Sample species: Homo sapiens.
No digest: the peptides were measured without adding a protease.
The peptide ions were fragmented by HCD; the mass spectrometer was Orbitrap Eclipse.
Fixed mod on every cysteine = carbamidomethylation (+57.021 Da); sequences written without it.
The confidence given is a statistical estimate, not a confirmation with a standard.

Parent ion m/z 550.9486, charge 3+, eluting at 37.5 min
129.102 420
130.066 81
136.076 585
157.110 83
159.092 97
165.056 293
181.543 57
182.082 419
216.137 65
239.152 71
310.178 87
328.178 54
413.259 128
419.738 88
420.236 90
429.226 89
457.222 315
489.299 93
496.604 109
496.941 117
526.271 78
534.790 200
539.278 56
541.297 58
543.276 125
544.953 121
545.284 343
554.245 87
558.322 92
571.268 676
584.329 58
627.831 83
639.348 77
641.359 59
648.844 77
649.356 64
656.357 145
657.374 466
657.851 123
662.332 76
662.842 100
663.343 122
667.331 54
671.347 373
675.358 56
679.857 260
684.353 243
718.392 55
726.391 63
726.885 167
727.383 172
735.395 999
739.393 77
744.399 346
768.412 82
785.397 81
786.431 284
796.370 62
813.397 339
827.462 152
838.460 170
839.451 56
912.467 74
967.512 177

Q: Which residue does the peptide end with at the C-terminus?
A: Y (tyrosine).

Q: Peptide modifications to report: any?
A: No modification to report.

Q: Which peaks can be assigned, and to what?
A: 182.082 = y1, 310.178 = y2, 739.393 = y5, 838.460 = y6, 419.738 = y6 2+, 967.512 = y7, 328.178 = b3, 457.222 = b4, 571.268 = b5, 684.353 = b6, 813.397 = b7, 912.467 = b8, 534.790 = b9 2+, 627.831 = b10 2+, 671.347 = b11 2+, 735.395 = b12 2+, 554.245 = b5-NH3, 667.331 = b6-NH3, 796.370 = b7-NH3, 526.271 = b9-NH3 2+, 726.391 = b12-H2O 2+, 726.885 = b12-NH3 2+, 429.226 = a4, 656.357 = a6, 785.397 = a7, 544.953 = prec-H2O 3+, 545.284 = prec-NH3 3+, 216.137 = int SK, 558.322 = int RWSK, 136.076 = immonium Y, 159.092 = immonium W, 420.236 = y6 2+ 13C, 727.383 = b12-NH3 2+ 13C

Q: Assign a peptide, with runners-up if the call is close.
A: RNGENLEVRWSKY
Confidence: 99%
Other candidates: n/a

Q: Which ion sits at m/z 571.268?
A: Identity of m/z 571.268: b5 - the first 5 residues (RNGEN), charge 1+.

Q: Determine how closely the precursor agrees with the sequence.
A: Calculated m/z 550.9497 implies an error of -2.1 ppm.

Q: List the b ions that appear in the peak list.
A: b3, b4, b5, b6, b7, b8, b9, b10, b11 and b12.